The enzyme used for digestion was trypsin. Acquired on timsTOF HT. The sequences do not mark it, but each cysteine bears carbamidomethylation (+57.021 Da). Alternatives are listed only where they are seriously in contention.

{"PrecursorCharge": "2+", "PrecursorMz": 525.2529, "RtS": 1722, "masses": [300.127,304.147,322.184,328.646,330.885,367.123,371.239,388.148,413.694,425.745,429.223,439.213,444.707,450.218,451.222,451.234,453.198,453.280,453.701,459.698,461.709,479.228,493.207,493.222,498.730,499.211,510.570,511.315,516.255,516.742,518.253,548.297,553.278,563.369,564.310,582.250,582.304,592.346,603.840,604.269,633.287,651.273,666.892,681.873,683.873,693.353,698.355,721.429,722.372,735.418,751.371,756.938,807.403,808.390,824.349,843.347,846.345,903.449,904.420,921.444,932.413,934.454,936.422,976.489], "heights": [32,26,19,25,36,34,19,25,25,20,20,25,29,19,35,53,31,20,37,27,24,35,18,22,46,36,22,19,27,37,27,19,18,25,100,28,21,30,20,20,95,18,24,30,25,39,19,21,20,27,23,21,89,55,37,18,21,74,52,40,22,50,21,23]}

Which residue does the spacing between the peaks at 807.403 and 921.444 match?
They sit 114.041 apart, and that matches asparagine (N) (residue mass 114.043).

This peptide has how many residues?
Length: 10 residues.

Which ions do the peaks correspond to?
564.31 y4+ | 807.40 y7+ | 903.45 y8-H2O+ | 451.23 y3+ | 904.42 y8-NH3+ | 921.44 y8+ | 693.35 y5+ | 516.74 parent-NH3++ | 300.13 b4+ | 582.25 b7-NH3+ | 516.26 parent-H2O++ | 322.18 y2+

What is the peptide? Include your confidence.
#1 GANGGELEFR (confidence 0.99)